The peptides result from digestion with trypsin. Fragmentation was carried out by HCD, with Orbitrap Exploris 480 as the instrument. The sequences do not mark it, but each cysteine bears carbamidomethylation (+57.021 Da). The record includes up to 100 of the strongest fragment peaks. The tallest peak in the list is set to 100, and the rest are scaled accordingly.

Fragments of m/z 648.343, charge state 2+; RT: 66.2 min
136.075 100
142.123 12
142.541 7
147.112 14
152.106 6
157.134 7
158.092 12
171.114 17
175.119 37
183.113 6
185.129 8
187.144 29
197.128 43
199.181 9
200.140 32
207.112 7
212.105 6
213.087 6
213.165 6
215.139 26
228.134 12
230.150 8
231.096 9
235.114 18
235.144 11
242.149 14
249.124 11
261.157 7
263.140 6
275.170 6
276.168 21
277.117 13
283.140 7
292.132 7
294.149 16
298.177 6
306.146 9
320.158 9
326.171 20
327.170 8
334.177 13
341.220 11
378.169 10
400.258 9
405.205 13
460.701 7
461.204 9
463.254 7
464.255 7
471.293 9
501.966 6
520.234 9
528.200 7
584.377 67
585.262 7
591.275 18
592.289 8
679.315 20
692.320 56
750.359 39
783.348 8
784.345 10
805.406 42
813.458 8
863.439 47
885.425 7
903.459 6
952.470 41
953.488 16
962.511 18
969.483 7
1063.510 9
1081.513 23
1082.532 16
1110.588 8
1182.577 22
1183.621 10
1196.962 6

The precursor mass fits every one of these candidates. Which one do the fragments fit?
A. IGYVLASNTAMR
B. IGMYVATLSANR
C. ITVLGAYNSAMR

IGYVLASNTAMR, labeled A. Matched b and y ions: 8 for A, 3 for B and 3 for C.

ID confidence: 0.99
Peak identities: 136.08 = Imm-Y | 158.09 = y1-NH3 | 171.11 = b2 | 175.12 = y1 | 334.18 = b3 | 592.29 = y5 | 679.32 = y6 | 750.36 = y7 | 863.44 = y8 | 962.51 = y9